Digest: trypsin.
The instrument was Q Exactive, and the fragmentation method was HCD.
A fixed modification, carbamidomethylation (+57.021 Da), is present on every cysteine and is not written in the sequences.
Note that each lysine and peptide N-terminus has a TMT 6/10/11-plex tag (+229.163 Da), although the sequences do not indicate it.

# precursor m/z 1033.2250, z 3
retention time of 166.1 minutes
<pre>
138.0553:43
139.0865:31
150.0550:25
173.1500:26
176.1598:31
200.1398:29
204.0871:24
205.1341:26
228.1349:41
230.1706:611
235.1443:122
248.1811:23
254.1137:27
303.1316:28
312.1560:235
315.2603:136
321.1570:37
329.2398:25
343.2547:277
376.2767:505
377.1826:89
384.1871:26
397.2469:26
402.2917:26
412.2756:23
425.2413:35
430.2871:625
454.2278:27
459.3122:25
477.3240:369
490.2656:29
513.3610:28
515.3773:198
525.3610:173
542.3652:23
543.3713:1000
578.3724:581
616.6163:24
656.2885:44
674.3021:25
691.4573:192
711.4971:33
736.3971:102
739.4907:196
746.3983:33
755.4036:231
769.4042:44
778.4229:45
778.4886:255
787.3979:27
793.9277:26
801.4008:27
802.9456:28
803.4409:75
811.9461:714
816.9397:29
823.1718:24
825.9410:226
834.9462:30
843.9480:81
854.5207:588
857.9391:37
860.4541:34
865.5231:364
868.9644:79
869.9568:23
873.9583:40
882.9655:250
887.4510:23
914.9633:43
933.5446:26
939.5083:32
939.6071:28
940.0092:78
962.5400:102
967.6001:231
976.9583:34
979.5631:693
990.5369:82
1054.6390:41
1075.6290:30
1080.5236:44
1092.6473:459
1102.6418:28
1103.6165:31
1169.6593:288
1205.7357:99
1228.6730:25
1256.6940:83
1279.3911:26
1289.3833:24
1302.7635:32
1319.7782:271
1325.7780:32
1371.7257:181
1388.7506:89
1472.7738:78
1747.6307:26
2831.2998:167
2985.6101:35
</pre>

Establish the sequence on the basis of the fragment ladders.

At charge 3+, a precursor m/z of 1033.2250 gives a neutral mass of 3096.653 Da.

y ions in order from the C-terminus, measured from water plus a proton (19.018):
y1 376.2767: +357.2589 = K(+229.16)
y2 477.3240: +101.0473 = T
y3 578.3724: +101.0484 = T
y4 691.4573: +113.0849 = L/I
y5 778.4886: +87.0313 = S
y6 865.5231: +87.0345 = S
y7 979.5631: +114.0400 = N
y8 1092.6473: +113.0842 = L/I
y9 1205.7357: +113.0884 = L/I
y10 1319.7782: +114.0425 = N
Step from the final y ion to the whole peptide (MH+): 1777.88 = residues not identified by this step

b series, read from the N-terminus, starting from a proton (1.007):
b1 343.2547: +342.2474 = L/I with the terminal +229.16
b2 430.2871: +87.0324 = S
b3 543.3713: +113.0842 = L/I
b5 739.4907: +196.1194 = a gap consistent with P + V
b6 854.5207: +115.0300 = D
b7 967.6001: +113.0794 = L/I
b8 1054.6390: +87.0389 = S
b9 1169.6593: +115.0203 = D
b10 1256.6940: +87.0347 = S
b11 1371.7257: +115.0317 = D

The complement of y 1319.7782 lies 407.16 from b 1371.7257: residues not identified by this step

Putting the steps together: LSL[196.1194]DLSDSD[407.16]NLLNSSLTTK. This is not a full sequence. L stands for leucine or isoleucine, which have the same mass.

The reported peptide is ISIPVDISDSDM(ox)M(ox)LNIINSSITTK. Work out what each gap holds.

196.1194 Da is PV, whose residues add up to 196.121.
407.16 Da is M(ox)M(ox)L, whose residues add up to 407.155.
Total: 3096.634 Da calculated, 3096.653 Da from the precursor.

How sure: 0.90
Peaks accounted for: {"int LN-CO": 200.1398, "int LN": 228.1349, "whole tag": 230.1706, "int PVD": 312.1560, "a1+": 315.2603, "b1+": 343.2547, "y1+": 376.2767, "int SIPV": 397.2469, "a2+": 402.2917, "b2-H2O+": 412.2756, "int IPVD": 425.2413, "b2+": 430.2871, "y2-H2O+": 459.3122, "y2+": 477.3240, "a3+": 515.3773, "b3-H2O+": 525.3610, "b3+": 543.3713, "y3+": 578.3724, "y4+": 691.4573, "a5+": 711.4971, "b5+": 739.4907, "y5+": 778.4886, "b6+": 854.5207, "y6+": 865.5231, "a7+": 939.6071, "y7-NH3+": 962.5400, "b7+": 967.6001, "y7+": 979.5631, "b8+": 1054.6390, "y8-NH3+": 1075.6290, "y8+": 1092.6473, "b9+": 1169.6593, "y9+": 1205.7357, "b10+": 1256.6940, "y10+": 1319.7782, "b11+": 1371.7257}